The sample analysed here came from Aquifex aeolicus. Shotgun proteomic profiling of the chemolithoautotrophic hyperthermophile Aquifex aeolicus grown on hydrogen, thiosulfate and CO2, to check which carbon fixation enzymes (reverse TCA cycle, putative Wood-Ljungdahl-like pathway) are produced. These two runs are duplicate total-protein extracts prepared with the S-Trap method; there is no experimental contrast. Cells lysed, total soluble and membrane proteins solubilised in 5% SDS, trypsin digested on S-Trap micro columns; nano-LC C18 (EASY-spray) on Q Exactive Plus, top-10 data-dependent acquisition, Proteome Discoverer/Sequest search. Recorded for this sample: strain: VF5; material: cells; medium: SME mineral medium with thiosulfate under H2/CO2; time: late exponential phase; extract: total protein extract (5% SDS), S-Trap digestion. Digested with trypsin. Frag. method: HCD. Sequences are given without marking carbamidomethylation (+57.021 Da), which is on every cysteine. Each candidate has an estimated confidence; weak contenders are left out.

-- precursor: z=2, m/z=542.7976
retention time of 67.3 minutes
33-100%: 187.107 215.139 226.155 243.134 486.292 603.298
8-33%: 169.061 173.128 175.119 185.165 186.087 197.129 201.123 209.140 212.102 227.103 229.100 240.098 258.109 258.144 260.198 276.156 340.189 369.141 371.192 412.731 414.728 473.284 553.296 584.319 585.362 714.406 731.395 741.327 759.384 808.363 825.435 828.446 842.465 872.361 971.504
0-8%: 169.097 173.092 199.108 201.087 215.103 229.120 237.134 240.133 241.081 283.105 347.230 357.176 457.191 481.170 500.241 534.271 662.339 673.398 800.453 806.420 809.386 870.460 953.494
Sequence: LEQEVPEIK
How sure: 0.99
Mods: none | Chemical formula: C48H81N11O17 | Theoretical neutral mass: 1083.5812 Da | Error: -0.5 ppm | Matched intensity: 39% | Cleavages seen: 6 of 8 | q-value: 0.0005 | Precursor neutral mass: 1083.581 Da | Peptide ends: one end was not made by the enzyme | Residues whose order the peaks leave open: P6-E7, I8-K9
Assignments:
215.139 a_2
243.134 b_2
260.198 y_2
340.189 PEI internal
357.176 QEV internal
371.192 b_3
412.731 y_7-H2O 2+
486.292 y_4
500.241 b_4
585.362 y_5
714.406 y_6
825.435 y_7-NH3
842.465 y_7
953.494 y_8-H2O
971.504 y_8